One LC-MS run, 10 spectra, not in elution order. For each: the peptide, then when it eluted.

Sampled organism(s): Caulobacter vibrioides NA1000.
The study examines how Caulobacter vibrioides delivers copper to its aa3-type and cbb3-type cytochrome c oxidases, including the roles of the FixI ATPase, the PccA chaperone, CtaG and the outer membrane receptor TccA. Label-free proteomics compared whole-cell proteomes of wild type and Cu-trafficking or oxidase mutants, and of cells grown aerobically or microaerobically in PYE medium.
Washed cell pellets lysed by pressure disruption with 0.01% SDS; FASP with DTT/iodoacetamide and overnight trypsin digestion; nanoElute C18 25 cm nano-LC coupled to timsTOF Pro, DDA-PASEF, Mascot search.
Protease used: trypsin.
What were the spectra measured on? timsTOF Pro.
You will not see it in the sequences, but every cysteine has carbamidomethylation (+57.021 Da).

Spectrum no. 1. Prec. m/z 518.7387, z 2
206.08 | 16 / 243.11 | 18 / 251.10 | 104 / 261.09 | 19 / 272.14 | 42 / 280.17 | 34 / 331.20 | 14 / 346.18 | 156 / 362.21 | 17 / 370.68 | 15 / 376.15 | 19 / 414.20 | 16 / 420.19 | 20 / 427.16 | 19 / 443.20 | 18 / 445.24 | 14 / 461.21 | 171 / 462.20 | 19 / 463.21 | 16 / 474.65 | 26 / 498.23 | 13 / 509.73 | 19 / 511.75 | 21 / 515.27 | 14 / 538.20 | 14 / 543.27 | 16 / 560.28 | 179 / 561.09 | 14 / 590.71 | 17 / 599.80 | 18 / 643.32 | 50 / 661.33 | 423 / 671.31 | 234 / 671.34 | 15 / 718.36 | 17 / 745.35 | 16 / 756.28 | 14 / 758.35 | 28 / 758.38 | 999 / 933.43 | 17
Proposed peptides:
- DYPTVDGNR: confident
Assigned peaks: 758.38: y7 | 661.33: y6 | 560.28: y5 | 461.21: y4 | 346.18: y3 | 251.10: a2 | 643.32: y6-H2O | 261.09: b2-H2O | 376.15: b3 | 509.73: prec-H2O 2+ | 443.20: y4-H2O | 370.68: y7-H2O 2+
Eluted at 19.9 min

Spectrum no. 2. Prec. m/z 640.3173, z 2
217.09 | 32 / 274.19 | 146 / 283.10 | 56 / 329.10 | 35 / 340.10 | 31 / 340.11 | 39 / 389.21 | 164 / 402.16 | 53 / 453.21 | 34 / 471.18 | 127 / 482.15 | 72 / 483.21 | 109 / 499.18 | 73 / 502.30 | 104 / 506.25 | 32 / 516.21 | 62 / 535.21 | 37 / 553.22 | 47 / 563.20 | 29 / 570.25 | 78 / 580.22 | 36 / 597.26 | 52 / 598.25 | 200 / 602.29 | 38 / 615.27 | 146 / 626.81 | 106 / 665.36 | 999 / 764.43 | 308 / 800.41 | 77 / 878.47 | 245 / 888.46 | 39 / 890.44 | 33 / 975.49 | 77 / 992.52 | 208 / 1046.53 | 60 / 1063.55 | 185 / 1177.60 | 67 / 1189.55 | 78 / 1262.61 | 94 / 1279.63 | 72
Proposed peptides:
- TDANNVYIDVR: confident
Assigned peaks: 665.36: y5 | 764.43: y6 | 878.47: y7 | 992.52: y8 | 598.25: b6-NH3 | 1063.55: y9 | 389.21: y3 | 274.19: y2 | 615.27: b6 | 502.30: y4 | 975.49: y8-NH3 | 499.18: b5-NH3 | 1279.63: prec | 516.21: b5 | 1046.53: y9-NH3 | 402.16: b4 | 597.26: b6-H2O | 217.09: b2
Eluted at 29.1 min

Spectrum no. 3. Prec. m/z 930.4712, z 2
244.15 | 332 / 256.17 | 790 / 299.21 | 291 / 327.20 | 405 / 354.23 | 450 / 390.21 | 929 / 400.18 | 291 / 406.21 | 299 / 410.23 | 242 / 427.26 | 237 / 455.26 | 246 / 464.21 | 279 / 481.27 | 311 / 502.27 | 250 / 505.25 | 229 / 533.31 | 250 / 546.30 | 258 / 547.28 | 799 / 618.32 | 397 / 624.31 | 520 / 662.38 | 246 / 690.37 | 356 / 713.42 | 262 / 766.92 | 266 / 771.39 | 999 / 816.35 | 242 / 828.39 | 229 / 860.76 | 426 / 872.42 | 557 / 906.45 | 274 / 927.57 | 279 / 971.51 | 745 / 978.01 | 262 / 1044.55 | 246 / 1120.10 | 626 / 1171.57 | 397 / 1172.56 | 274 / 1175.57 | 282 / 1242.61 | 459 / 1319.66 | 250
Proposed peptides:
- ALAAAGYAEAVTFSFTNR: confident
Assigned peaks: 771.39: y6 | 390.21: y3 | 256.17: b3 | 971.51: y8 | 872.42: y7 | 624.31: y5 | 1242.61: y11 | 327.20: b4 | 618.32: b7 | 1171.57: y10 | 455.26: b6
Eluted at 43.3 min

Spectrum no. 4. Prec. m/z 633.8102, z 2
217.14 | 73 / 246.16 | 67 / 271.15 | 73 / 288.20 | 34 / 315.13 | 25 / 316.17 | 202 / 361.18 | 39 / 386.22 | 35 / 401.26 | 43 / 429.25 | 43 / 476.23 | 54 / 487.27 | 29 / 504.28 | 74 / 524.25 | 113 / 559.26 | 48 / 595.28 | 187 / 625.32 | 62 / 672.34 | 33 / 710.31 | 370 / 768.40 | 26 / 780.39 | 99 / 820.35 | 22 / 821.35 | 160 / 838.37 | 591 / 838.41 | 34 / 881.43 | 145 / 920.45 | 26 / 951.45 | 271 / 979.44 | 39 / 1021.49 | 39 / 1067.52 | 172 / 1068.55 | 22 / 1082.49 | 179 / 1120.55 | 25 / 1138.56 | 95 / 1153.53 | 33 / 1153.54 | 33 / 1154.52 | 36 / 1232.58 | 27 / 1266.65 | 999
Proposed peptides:
- LAMIQDAYDAR: confident
Assigned peaks: 838.37: y7 | 710.31: y6 | 951.45: y8 | 316.17: b3 | 595.28: y5 | 1082.49: y9 | 821.35: y7-NH3 | 524.25: y4 | 246.16: y2 | 476.23: y8 2+ | 429.25: b4 | 401.26: a4 | 361.18: y3 | 1153.53: y10 | 672.34: b6 | 315.13: int. QDA | 820.35: y7-H2O
Likely interfering peptide: KAWTFESELR, 2+, precursor 633.83. Ions: 386.22: b3 | 504.28: y4 | 780.39: y6 | 881.43: y7 | 1067.52: y8 | 1138.56: y9
Eluted at 32.5 min

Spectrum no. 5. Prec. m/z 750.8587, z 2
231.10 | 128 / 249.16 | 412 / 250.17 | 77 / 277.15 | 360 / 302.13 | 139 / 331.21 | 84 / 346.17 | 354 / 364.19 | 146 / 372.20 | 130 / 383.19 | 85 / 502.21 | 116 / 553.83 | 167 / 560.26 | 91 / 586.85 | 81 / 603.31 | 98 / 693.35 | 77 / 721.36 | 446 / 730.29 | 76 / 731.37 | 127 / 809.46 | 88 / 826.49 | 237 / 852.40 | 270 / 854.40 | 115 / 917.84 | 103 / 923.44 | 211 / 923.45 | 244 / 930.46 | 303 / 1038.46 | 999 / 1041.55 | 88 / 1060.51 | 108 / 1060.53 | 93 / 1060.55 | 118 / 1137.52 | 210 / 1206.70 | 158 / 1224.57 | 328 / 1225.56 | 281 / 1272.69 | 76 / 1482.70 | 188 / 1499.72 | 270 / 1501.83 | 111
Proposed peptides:
- LYSVDAMCEATLK: confident
Assigned peaks: 1038.46: y9 | 721.36: y6 | 249.16: a2 | 277.15: b2 | 346.17: b3-H2O | 1224.57: y11 | 852.40: y7 | 923.44: y8 | 1137.52: y10 | 364.19: b3 | 302.13: int. SVD | 560.26: b5-H2O
Eluted at 35.5 min

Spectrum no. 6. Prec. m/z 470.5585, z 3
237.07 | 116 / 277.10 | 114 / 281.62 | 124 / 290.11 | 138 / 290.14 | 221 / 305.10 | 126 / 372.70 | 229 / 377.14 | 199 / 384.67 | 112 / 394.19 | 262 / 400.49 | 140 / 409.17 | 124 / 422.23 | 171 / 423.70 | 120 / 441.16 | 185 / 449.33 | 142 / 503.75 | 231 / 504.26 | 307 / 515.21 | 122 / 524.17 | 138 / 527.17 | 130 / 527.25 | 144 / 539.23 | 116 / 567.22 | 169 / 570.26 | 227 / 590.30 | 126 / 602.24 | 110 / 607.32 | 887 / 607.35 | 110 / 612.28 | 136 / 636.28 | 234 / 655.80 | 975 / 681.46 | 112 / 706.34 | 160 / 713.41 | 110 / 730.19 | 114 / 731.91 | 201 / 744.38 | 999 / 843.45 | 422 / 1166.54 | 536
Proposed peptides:
- VSGCYVHGLFDR: confident
Assigned peaks: 744.38: y6 | 655.80: y11 2+ | 607.32: y5 | 1166.54: y9 | 843.45: y7 | 503.75: y8 2+ | 290.14: y2 | 422.23: y7 2+ | 567.22: b5 | 612.28: y10 2+ | 590.30: y5-NH3 | 539.23: a5
Eluted at 32.1 min

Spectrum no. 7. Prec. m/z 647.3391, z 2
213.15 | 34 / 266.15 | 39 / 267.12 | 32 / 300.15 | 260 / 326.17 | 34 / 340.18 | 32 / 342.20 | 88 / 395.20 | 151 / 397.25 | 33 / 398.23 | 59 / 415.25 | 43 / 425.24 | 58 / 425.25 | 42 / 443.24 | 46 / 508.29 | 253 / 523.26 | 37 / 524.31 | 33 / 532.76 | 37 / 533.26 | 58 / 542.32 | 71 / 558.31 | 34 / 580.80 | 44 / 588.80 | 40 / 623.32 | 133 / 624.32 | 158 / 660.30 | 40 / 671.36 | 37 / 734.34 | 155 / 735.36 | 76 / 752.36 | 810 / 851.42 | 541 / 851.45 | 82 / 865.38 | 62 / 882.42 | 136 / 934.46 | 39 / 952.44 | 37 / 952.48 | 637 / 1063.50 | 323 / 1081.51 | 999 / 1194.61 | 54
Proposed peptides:
- VLETVEDLGYR: confident
Assigned peaks: 1081.51: y9 | 752.36: y6 | 952.48: y8 | 851.42: y7 | 1063.50: y9-H2O | 508.29: y4 | 734.34: y6-H2O | 395.20: y3 | 623.32: y5 | 342.20: b3 | 542.32: b5 | 425.24: b4-H2O | 1194.61: y10 | 588.80: y10-H2O 2+ | 934.46: y8-H2O | 532.76: y9-NH3 2+ | 671.36: b6 | 524.31: b5-H2O
Eluted at 34.6 min

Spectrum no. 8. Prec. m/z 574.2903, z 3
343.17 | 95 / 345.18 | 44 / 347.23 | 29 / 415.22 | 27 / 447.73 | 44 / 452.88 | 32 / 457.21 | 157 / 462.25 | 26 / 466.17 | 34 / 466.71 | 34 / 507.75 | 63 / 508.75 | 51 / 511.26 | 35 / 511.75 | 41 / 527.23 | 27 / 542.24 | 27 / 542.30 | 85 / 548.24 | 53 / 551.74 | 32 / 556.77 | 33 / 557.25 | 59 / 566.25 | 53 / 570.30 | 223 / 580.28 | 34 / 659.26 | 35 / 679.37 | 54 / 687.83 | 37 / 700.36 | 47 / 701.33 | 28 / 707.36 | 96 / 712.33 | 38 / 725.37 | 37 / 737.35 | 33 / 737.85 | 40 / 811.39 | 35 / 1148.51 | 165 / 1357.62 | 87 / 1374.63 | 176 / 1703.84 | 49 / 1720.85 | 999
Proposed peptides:
- RADNIHWQHTDVTK: confident
Assigned peaks: 1720.85: prec | 570.30: b5 | 1374.63: b11 | 457.21: b4 | 707.36: b6 | 343.17: b3 | 542.30: a5 | 507.75: y8 2+ | 700.36: y6 | 345.18: b6-H2O 2+ | 737.85: b12 2+ isotope | 511.26: b8 2+ | 811.39: y7-NH3 | 737.35: b12 2+ | 347.23: y3 | 462.25: y4
Eluted at 19.7 min

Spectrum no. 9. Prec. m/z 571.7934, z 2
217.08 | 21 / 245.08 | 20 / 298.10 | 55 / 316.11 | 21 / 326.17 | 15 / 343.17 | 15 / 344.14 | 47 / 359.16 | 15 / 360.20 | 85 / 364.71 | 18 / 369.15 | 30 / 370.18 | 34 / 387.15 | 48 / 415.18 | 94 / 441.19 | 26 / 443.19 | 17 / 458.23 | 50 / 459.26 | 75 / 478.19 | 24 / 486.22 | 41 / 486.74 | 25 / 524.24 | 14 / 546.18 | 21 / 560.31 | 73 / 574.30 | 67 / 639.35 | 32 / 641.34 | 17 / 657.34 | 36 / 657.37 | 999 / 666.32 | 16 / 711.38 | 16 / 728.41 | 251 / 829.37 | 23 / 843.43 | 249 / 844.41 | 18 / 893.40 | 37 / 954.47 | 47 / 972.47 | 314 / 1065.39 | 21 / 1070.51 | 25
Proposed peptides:
- AVEDAPTVANR: confident
Assigned peaks: 657.37: y6 | 972.47: y9 | 728.41: y7 | 843.43: y8 | 415.18: b4 | 360.20: y3 | 459.26: y4 | 560.31: y5 | 298.10: int. EDA-H2O | 458.23: a5 | 954.47: y9-H2O | 344.14: int. VED | 486.22: b5 | 639.35: y6-H2O | 486.74: y9 2+ | 316.11: int. EDA | 245.08: int. ED | 364.71: y7 2+ | 711.38: y7-NH3 | 666.32: b7-H2O | 343.17: y3-NH3
Eluted at 19.2 min

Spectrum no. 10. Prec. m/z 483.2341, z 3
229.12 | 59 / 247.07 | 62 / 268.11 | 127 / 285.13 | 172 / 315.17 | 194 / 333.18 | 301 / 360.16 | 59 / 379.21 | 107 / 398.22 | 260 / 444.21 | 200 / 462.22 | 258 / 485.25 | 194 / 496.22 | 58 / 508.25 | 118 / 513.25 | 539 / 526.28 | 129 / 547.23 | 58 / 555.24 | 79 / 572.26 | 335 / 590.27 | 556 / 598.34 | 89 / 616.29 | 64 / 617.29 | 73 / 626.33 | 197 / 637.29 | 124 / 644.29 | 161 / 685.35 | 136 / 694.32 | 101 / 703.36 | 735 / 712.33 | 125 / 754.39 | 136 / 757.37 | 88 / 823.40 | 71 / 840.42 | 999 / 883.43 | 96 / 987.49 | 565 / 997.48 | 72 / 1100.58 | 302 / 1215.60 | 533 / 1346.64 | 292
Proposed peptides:
- TMDLFHIQEEGK: confident
Assigned peaks: 840.42: y7 | 703.36: y6 | 987.49: y8 | 590.27: y5 | 513.25: int. DLFH | 1215.60: y10 | 1100.58: y9 | 333.18: y3 | 1346.64: y11 | 398.22: int. LFH | 462.22: y4 | 444.21: y4-H2O | 315.17: y3-H2O | 285.13: int. FH | 685.35: y6-H2O | 526.28: int. FHIQ | 508.25: int. HIQE | 379.21: int. HIQ | 823.40: y7-NH3 | 247.07: int. MD | 360.16: int. MDL
Eluted at 36.0 min